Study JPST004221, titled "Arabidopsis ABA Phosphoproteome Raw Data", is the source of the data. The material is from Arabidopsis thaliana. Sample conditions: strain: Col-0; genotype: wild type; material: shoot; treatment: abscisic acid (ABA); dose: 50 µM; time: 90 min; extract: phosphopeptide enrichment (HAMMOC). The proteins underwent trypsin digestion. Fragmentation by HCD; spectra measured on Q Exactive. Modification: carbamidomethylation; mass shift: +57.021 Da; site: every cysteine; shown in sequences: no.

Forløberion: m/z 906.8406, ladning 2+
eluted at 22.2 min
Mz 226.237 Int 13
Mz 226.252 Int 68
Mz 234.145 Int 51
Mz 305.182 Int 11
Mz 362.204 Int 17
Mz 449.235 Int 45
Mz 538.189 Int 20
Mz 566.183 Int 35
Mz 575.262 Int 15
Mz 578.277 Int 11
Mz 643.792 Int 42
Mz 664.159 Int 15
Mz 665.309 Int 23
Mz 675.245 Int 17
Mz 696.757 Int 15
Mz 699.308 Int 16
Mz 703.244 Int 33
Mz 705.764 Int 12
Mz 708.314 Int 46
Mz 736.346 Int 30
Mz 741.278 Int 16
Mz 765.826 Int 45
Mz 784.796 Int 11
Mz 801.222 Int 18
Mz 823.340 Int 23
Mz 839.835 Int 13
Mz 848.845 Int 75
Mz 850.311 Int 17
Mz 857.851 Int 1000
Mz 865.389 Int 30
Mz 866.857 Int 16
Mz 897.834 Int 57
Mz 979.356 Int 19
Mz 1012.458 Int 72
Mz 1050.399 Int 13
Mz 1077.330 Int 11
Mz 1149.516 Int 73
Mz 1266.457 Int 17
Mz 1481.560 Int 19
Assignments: parent-98^2 857.851 | y11 1149.516 | y10 1012.458 | parent-18^2 897.834 | y2 234.145 | y13^2 708.314 | y5 449.235 | y14^2 765.826 | y12^2 643.792 | b5-98 566.183 | b6-98 703.244 | y9 865.389 | y8 736.346 | y15^2 823.340 | y7 665.309 | b14-98 1481.560 | b8-98 979.356 | b6 801.222 | y4 362.204 | b11-98 1266.457 | b7-98 850.311 | y13-18^2 699.308 | b14-98^2 741.278 | b5 664.159 | y11^2 575.262 | b9-98 1050.399 | b13-98^2 705.764 | b15-98^2 784.796 | y6 578.277 | b8 1077.330 | y3 305.182
Sequence: S[+79.9663]DDEHHFEASESGASK (99%)
Mods: phosphorylation on S1 | Elemental formula: C70H102N21O34P | Matched intensity: 89% | Bond coverage: 14 of 15 | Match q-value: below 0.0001 | Observed mass: 1811.667 Da